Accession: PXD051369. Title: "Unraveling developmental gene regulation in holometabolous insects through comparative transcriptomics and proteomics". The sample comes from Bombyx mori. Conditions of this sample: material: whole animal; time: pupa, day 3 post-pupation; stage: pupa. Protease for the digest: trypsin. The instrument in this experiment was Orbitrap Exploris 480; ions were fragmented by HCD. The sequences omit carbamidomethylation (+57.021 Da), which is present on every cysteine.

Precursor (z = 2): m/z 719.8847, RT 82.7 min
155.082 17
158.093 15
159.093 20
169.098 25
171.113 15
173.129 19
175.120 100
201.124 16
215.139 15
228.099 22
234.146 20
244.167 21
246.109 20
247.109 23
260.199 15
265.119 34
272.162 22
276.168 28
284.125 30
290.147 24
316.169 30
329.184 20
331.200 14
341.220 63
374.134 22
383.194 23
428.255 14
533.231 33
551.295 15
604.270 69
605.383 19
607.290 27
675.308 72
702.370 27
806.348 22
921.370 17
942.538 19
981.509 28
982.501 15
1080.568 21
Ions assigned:
341.220,y3
981.509,y8
228.099,b3-H2O
244.167,y2
1080.568,y9
246.109,b3
428.255,y4
Best match: TSGLVYLNYSPPK, 99%
Modified residues: none
Chemical formula: C67H103N15O20
Monoisotopic mass: 1437.7504 Da
Error: +3.1 ppm
Matched intensity: 18%
Bond coverage: 6 of 12
From protein: Deltamethrin resistance protein prag01 domain-containing protein (A0A8R1WI33)
Neutral mass: 1437.755 Da